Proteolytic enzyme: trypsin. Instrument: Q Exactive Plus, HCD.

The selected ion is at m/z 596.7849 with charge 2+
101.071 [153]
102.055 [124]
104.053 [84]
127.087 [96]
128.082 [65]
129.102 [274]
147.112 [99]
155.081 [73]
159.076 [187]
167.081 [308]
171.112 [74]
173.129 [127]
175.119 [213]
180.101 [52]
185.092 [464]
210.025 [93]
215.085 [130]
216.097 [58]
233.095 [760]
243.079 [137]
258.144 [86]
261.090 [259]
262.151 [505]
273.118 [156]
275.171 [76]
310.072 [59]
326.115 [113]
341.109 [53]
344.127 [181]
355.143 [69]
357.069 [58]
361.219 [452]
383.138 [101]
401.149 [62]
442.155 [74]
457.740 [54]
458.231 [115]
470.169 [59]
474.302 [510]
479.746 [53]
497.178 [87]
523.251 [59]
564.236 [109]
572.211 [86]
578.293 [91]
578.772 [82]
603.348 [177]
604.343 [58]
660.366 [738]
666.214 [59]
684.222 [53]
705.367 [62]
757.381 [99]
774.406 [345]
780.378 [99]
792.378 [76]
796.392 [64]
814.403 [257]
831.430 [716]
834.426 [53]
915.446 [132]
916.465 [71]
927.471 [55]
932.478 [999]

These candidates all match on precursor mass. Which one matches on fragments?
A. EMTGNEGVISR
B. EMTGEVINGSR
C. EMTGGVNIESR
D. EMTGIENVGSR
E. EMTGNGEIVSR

E

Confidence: confident, 99%
Assignments:
- 932.478: y9
- 233.095: a2
- 660.366: y6
- 831.430: y8
- 474.302: y4
- 262.151: y2
- 361.219: y3
- 774.406: y7
- 261.090: b2
- 814.403: y8-NH3
- 175.119: y1
- 159.076: internal TG
- 344.127: b3-H2O
- 603.348: y5
- 273.118: internal TGN
- 243.079: b2-H2O
- 915.446: y9-NH3
- 102.055: a1
- 458.231: y9-NH3²⁺
- 757.381: y7-NH3
- 572.211: b6-H2O
- 104.053: M immonium
- 401.149: b4-H2O
- 457.740: y9-H2O²⁺